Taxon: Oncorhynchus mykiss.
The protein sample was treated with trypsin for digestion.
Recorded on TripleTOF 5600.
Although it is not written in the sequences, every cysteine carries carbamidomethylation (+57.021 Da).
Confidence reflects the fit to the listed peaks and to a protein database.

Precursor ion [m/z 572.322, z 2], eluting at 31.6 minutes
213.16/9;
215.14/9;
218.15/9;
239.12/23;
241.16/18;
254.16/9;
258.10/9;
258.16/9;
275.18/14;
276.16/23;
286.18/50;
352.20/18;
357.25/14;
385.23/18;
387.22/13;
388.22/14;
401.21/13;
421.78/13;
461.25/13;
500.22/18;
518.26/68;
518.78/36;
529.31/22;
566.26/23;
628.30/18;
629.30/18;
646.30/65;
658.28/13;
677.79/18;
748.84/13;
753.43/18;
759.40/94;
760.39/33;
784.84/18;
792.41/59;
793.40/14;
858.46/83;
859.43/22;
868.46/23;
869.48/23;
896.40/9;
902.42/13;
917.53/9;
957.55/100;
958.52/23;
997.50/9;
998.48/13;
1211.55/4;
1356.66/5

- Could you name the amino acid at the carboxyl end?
  Lysine, K.

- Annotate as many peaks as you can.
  {"275.18": "y2", "286.18": "b3", "461.25": "y4", "518.26": "y5", "628.30": "y6-H2O", "629.30": "y6-NH3", "646.30": "y6", "759.40": "y7", "858.46": "y8", "869.48": "b9", "957.55": "y9"}

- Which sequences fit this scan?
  {"SVVVLQGGEQK": 0.99}

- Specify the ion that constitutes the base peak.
  The signal at m/z 957.55 corresponds to y9, namely the last 9 residues (VVLQGGEQK), charge 1+.

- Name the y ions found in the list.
  y2, y4, y5, y6, y7, y8 and y9.

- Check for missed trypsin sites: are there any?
  None were missed.